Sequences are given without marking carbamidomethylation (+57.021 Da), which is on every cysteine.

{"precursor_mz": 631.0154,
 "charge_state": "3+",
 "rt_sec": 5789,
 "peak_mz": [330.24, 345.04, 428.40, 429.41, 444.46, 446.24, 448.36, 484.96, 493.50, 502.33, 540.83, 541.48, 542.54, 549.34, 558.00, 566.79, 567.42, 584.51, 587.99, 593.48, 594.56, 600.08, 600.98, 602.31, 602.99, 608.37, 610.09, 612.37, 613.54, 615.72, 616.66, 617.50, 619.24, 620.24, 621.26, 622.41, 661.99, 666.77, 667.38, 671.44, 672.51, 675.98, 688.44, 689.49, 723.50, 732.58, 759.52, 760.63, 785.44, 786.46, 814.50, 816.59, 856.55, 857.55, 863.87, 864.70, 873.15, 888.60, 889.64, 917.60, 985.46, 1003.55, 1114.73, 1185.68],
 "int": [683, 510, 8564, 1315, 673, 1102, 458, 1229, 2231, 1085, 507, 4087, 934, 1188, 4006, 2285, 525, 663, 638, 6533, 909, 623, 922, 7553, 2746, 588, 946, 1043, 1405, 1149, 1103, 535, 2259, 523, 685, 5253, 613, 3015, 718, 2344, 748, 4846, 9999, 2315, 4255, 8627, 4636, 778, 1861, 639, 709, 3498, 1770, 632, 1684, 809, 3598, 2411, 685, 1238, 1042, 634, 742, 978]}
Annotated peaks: 428.40 y4; 541.48 y5; 688.44 y6; 759.52 y7; 888.60 y8; 1003.55 b9; 502.33 b9^2+; 566.79 b10^2+; 675.98 b12^2+; 732.58 b13^2+; 816.59 b15^2+; 873.15 b16^2+; 785.44 b7-H2O; 856.55 b8-H2O; 493.50 b9-H2O^2+; 558.00 b10-H2O^2+; 723.50 b13-H2O^2+; 602.31 b11^2+ or y11^2+; 671.44 b6-H2O or y6-NH3; 1185.68 b11-H2O or y11-NH3; 429.41 y4 isotope; 542.54 y5 isotope; 760.63 y7 isotope; 889.64 y8 isotope
Match: EPIHVLNAEEAFLPALK (99%)
Modifications: none; Molecular formula: C88H139N21O25; Calculated monoisotopic mass: 1890.0251 Da; Explained intensity: 62%; Backbone bonds with an ion: 7 of 16; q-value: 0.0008; Protein: Dihydroorotase (URA4, P20051); Position in protein: 149-165; Organism: Saccharomyces cerevisiae; Neutral mass: 1890.024 Da

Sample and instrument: The sample was obtained from Saccharomyces cerevisiae. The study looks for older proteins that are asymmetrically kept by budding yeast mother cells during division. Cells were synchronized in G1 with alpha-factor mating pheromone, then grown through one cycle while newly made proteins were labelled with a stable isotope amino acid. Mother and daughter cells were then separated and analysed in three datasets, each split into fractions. The sample: material: daughter cells; treatment: alpha-factor synchronization; time: one cell cycle after G1 release; fraction: fraction 5. Enzyme used for proteolysis: trypsin. Spectrometer: LTQ Orbitrap. The fragment scans are low resolution (about ±0.5 m/z).